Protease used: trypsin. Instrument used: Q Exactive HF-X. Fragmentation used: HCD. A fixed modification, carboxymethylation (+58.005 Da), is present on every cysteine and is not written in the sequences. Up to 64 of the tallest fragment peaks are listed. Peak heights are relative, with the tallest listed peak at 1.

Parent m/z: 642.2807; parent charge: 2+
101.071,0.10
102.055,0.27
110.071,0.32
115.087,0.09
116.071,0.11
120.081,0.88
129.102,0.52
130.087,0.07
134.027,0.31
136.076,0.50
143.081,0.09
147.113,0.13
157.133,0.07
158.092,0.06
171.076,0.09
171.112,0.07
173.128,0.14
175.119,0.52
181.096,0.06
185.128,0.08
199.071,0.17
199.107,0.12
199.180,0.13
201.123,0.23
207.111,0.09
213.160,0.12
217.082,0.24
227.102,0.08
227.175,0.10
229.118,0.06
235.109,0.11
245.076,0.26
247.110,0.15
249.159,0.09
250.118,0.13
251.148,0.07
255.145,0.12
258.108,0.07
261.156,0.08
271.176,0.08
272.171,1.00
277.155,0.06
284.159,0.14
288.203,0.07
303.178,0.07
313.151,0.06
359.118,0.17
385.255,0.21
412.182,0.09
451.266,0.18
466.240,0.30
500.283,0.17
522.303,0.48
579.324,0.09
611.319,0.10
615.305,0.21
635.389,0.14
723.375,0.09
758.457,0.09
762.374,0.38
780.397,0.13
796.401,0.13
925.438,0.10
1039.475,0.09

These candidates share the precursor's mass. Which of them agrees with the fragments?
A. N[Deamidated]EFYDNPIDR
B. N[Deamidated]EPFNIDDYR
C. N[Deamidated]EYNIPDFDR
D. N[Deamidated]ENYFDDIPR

D; N[Deamidated]ENYFDDIPR. Count the b and y ions that match: 4 for A, 3 for B, 4 for C and 10 for D.

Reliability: 98%
Peak assignments:
102.055 Imm-E
120.081 Imm-F
136.076 Imm-Y
158.092 y1-NH3+
175.119 y1+
201.123 int. DI-CO
217.082 a2+
229.118 int. DI
245.076 b2+
255.145 y2-NH3+
272.171 y2+
359.118 b3+
385.255 y3+
500.283 y4+
615.305 y5+
762.374 y6+
925.438 y7+
1039.475 y8+